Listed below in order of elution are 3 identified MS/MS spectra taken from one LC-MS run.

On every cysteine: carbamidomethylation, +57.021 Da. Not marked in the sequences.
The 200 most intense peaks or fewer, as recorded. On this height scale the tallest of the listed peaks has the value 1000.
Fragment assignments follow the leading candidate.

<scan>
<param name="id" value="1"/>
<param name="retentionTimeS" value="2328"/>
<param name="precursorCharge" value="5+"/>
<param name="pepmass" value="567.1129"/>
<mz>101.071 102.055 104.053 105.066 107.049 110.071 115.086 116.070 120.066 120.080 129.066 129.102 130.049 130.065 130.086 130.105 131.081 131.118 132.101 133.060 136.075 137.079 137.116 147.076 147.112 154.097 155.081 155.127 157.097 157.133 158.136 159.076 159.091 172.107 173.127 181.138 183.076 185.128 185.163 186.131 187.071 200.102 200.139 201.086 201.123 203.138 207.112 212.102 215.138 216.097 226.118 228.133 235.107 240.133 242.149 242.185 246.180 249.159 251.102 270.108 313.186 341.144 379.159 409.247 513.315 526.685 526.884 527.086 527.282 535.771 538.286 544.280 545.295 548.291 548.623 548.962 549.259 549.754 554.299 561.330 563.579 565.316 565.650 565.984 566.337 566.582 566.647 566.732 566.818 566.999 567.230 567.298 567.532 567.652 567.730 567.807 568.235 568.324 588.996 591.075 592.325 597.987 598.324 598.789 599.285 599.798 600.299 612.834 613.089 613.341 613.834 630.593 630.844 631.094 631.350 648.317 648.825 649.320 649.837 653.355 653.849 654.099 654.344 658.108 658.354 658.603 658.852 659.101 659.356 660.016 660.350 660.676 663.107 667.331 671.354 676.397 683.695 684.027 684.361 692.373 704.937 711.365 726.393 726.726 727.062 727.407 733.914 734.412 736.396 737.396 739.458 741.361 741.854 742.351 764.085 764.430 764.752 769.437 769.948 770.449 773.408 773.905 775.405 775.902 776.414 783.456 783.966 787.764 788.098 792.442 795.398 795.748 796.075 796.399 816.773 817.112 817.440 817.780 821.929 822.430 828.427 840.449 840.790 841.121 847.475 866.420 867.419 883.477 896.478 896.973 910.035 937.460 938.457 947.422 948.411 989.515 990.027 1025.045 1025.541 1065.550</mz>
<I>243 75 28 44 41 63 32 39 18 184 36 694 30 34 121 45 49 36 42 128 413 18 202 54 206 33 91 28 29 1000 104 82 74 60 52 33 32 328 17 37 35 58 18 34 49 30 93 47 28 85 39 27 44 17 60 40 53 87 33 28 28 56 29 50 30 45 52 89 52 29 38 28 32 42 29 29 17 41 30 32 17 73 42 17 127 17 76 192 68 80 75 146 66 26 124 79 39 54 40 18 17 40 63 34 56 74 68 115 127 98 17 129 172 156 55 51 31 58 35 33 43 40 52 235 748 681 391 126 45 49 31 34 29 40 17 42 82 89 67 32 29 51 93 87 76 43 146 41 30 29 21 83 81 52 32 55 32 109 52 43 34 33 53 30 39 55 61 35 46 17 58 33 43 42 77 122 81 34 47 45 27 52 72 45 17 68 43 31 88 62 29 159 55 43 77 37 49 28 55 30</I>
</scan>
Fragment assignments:
- 147.112: y(1)
- 246.180: y(2)
- 409.247: y(3)
- 538.286: y(4)
- 667.331: y(5)
- 866.420: y(7)
- 937.460: y(8)
- 1065.550: y(9)
- 711.365: y(12)^2+
- 775.405: y(13)^2+
- 896.478: y(16)^2+
- 597.987: y(16)^3+
- 989.515: y(17)^2+
- 660.016: y(17)^3+
- 1025.045: y(18)^2+
- 683.695: y(18)^3+
- 726.393: y(19)^3+
- 764.085: y(20)^3+
- 787.764: y(21)^3+
- 816.773: y(22)^3+
- 840.449: y(23)^3+
- 185.128: b(2)
- 313.186: b(3)
- 129.102: y(1)-H2O
- 130.086: y(1)-NH3
- 649.320: y(5)-H2O
- 157.133: a(2)
- 101.071: immonium Q
- 102.055: immonium E
- 136.075: immonium Y
- 159.091: immonium W
- 137.079: immonium Y isotope
- 158.136: a(2) isotope
- 186.131: b(2) isotope
- 598.324: y(16)^3+ isotope
- 660.350: y(17)^3+ isotope
- 684.027: y(18)^3+ isotope
- 684.361: y(18)^3+ 2nd isotope
- 726.726: y(19)^3+ isotope
- 727.062: y(19)^3+ 2nd isotope
- 775.902: y(13)^2+ isotope
- 788.098: y(21)^3+ isotope
- 817.112: y(22)^3+ isotope
- 817.440: y(22)^3+ 2nd isotope
- 817.780: y(22)^3+ 3rd isotope
- 840.790: y(23)^3+ isotope
- 841.121: y(23)^3+ 2nd isotope
- 867.419: y(7) isotope
- 896.973: y(16)^2+ isotope
- 938.457: y(8) isotope
- 1025.541: y(18)^2+ isotope
Interpretation: ALQASALKAWGGKKENLKAAQEEYVK
How sure: 99%
Bond coverage: 19 of 25 | Taxon: Homo sapiens

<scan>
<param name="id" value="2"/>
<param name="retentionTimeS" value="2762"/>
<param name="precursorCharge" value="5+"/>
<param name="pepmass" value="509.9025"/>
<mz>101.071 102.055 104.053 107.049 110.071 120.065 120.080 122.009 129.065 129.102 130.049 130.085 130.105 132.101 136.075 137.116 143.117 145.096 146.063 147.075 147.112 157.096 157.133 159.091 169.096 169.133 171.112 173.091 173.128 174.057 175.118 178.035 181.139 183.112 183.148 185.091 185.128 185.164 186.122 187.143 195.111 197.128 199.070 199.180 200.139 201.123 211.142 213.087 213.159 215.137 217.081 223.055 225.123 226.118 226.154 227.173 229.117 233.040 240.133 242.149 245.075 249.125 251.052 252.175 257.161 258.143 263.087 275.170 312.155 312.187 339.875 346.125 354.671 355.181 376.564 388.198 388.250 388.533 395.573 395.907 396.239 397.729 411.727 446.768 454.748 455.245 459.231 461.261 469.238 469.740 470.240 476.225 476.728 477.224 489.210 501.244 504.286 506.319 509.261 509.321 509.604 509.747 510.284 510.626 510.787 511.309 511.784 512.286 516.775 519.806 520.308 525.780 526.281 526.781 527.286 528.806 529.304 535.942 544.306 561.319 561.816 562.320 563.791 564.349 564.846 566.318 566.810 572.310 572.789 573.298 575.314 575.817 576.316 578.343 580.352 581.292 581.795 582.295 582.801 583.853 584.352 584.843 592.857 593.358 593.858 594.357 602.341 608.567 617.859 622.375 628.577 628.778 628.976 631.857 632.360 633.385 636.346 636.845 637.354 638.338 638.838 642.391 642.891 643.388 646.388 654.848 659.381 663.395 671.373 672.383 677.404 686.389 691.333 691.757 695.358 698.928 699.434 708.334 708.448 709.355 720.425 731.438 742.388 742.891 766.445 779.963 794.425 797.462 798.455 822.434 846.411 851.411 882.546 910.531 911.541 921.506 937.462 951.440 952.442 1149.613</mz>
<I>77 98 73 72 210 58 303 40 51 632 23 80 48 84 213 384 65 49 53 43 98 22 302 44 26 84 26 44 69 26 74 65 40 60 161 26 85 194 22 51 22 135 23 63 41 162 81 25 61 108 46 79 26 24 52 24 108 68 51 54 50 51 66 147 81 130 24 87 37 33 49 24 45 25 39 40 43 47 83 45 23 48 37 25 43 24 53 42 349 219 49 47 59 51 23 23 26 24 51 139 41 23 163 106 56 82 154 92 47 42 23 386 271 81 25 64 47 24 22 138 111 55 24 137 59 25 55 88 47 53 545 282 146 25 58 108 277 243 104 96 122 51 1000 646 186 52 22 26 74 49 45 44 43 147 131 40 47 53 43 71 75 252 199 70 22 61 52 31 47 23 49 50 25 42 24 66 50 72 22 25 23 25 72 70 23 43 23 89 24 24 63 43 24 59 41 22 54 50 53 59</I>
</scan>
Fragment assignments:
- 147.112: y(1)
- 275.170: y(2)
- 388.250: y(3)
- 564.349: y(10)^2+
- 376.564: y(10)^3+
- 592.857: y(11)^2+
- 395.573: y(11)^3+
- 642.391: y(12)^2+
- 698.928: y(13)^2+
- 229.117: b(2)
- 822.434: b(7)
- 411.727: b(7)^2+
- 937.462: b(8)
- 469.238: b(8)^2+
- 525.780: b(9)^2+
- 1149.613: b(10)
- 575.314: b(10)^2+
- 631.857: b(11)^2+
- 129.102: y(1)-H2O
- 130.085: y(1)-NH3
- 257.161: y(2)-H2O
- 258.143: y(2)-NH3
- 583.853: y(11)-H2O^2+
- 633.385: y(12)-H2O^2+
- 516.775: b(9)-H2O^2+
- 201.123: a(2)
- 101.071: immonium Q
- 110.071: immonium H
- 130.105: y(1)-H2O isotope
- 395.907: y(11)^3+ isotope
- 396.239: y(11)^3+ 2nd isotope
- 469.740: b(8)^2+ isotope
- 470.240: b(8)^2+ 2nd isotope
- 526.281: b(9)^2+ isotope
- 526.781: b(9)^2+ 2nd isotope
- 527.286: b(9)^2+ 3rd isotope
- 564.846: y(10)^2+ isotope
- 575.817: b(10)^2+ isotope
- 576.316: b(10)^2+ 2nd isotope
- 584.352: y(11)-H2O^2+ isotope
- 593.358: y(11)^2+ isotope
- 593.858: y(11)^2+ 2nd isotope
- 594.357: y(11)^2+ 3rd isotope
- 632.360: b(11)^2+ isotope
- 642.891: y(12)^2+ isotope
- 643.388: y(12)^2+ 2nd isotope
- 699.434: y(13)^2+ isotope
Interpretation: LDKSQIHDIVLVGGSTRIPKIQK
How sure: 90%
Bond coverage: 11 of 22 | Taxon: Homo sapiens

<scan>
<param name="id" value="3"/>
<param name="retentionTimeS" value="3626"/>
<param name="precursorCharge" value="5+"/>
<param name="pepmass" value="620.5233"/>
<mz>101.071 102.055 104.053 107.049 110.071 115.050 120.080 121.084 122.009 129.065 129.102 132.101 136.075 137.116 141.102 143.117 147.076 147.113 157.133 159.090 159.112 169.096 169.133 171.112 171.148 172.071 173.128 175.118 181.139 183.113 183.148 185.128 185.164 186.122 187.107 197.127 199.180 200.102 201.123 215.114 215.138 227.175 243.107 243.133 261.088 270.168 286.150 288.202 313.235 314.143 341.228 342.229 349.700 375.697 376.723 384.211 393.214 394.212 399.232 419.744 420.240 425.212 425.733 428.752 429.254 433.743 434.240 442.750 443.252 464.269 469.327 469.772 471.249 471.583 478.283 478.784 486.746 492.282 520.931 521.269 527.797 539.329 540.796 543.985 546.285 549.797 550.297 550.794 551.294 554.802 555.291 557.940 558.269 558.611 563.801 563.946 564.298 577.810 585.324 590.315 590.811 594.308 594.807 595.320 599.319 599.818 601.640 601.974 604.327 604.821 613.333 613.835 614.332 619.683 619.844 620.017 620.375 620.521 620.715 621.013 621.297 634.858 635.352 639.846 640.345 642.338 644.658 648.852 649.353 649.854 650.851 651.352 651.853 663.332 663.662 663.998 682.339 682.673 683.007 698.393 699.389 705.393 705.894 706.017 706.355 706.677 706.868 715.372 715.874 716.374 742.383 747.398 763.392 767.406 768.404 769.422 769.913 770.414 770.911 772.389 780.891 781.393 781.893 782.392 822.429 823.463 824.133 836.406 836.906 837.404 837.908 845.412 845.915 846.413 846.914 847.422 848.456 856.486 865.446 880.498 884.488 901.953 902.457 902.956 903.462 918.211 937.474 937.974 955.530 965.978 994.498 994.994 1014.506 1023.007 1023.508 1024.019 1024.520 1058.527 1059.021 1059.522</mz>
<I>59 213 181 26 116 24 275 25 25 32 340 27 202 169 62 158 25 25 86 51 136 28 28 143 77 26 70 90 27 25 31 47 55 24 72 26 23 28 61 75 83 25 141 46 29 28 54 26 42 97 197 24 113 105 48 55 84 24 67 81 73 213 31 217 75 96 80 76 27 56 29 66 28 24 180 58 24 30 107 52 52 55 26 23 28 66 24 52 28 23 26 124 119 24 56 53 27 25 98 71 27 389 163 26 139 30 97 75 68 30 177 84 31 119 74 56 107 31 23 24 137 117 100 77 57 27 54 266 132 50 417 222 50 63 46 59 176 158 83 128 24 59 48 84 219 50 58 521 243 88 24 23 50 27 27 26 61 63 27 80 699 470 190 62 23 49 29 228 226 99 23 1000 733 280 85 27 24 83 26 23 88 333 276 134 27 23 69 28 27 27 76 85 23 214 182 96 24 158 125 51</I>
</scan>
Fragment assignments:
- 175.118: y(1)
- 425.212: y(3)
- 486.746: y(7)^2+
- 550.794: y(8)^2+
- 594.308: y(9)^2+
- 650.851: y(10)^2+
- 715.372: y(11)^2+
- 780.891: y(12)^2+
- 520.931: y(12)^3+
- 845.412: y(13)^2+
- 563.946: y(13)^3+
- 901.953: y(14)^2+
- 601.640: y(14)^3+
- 937.474: y(15)^2+
- 965.978: y(16)^2+
- 994.498: y(17)^2+
- 663.332: y(17)^3+
- 1023.007: y(18)^2+
- 682.339: y(18)^3+
- 1058.527: y(19)^2+
- 706.017: y(19)^3+
- 341.228: b(3)
- 469.327: b(4)
- 698.393: b(6)
- 349.700: b(6)^2+
- 393.214: b(7)^2+
- 884.488: b(8)
- 442.750: b(8)^2+
- 492.282: b(9)^2+
- 527.797: b(10)^2+
- 613.333: b(13)^2+
- 648.852: b(14)^2+
- 705.393: b(15)^2+
- 769.913: b(16)^2+
- 642.338: y(10)-NH3^2+
- 836.406: y(13)-H2O^2+
- 767.406: b(7)-H2O
- 384.211: b(7)-H2O^2+
- 433.743: b(8)-H2O^2+
- 604.327: b(13)-H2O^2+
- 604.821: b(13)-NH3^2+
- 639.846: b(14)-H2O^2+
- 313.235: a(3)
- 620.521: parent^5+
- 101.071: internal AG-CO
- 115.050: internal GG
- 129.065: internal AG
- 143.117: internal VA-CO
- 157.133: internal AI-CO
- 159.112: internal SV-CO
- 169.096: internal SV-H2O
- 171.112: internal VA
- 172.071: internal GGG
- 173.128: internal LS-CO
- 183.113: internal LS-H2O
- 185.128: internal AI
- 187.107: internal SV
- 201.123: internal LS
- 215.138: internal IE-CO
- 243.107: internal AGGG
- 243.133: internal IE
- 261.088: internal EM
- 102.055: immonium E
- 104.053: immonium M
- 136.075: immonium Y
- 342.229: b(3) isotope
- 443.252: b(8)^2+ isotope
- 521.269: y(12)^3+ isotope
- 551.294: y(8)^2+ isotope
- 594.807: y(9)^2+ isotope
- 601.974: y(14)^3+ isotope
- 613.835: b(13)^2+ isotope
- 614.332: b(13)^2+ 2nd isotope
- 640.345: b(14)-H2O^2+ isotope
- 649.353: b(14)^2+ isotope
- 649.854: b(14)^2+ 2nd isotope
- 651.352: y(10)^2+ isotope
- 651.853: y(10)^2+ 2nd isotope
- 663.662: y(17)^3+ isotope
- 663.998: y(17)^3+ 2nd isotope
- 682.673: y(18)^3+ isotope
- 683.007: y(18)^3+ 2nd isotope
- 705.894: b(15)^2+ isotope
- 715.874: y(11)^2+ isotope
- 716.374: y(11)^2+ 2nd isotope
- 768.404: b(7)-H2O isotope
- 770.414: b(16)^2+ isotope
- 770.911: b(16)^2+ 2nd isotope
- 781.393: y(12)^2+ isotope
- 781.893: y(12)^2+ 2nd isotope
- 782.392: y(12)^2+ 3rd isotope
- 836.906: y(13)-H2O^2+ isotope
- 837.404: y(13)-H2O^2+ 2nd isotope
- 837.908: y(13)-H2O^2+ 3rd isotope
- 845.915: y(13)^2+ isotope
- 846.413: y(13)^2+ 2nd isotope
- 846.914: y(13)^2+ 3rd isotope
- 902.457: y(14)^2+ isotope
- 902.956: y(14)^2+ 2nd isotope
- 903.462: y(14)^2+ 3rd isotope
- 937.974: y(15)^2+ isotope
- 994.994: y(17)^2+ isotope
- 1023.508: y(18)^2+ isotope
- 1024.019: y(18)^2+ 2nd isotope
- 1024.520: y(18)^2+ 3rd isotope
- 1059.021: y(19)^2+ isotope
- 1059.522: y(19)^2+ 2nd isotope
Interpretation: RAIKNDSVVAGGGAIEMELSKYLRDYSR
How sure: 99%
Bond coverage: 20 of 27 | Taxon: Homo sapiens

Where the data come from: The sample was obtained from Homo sapiens. The protease used was trypsin. The spectra were recorded with HCD fragmentation.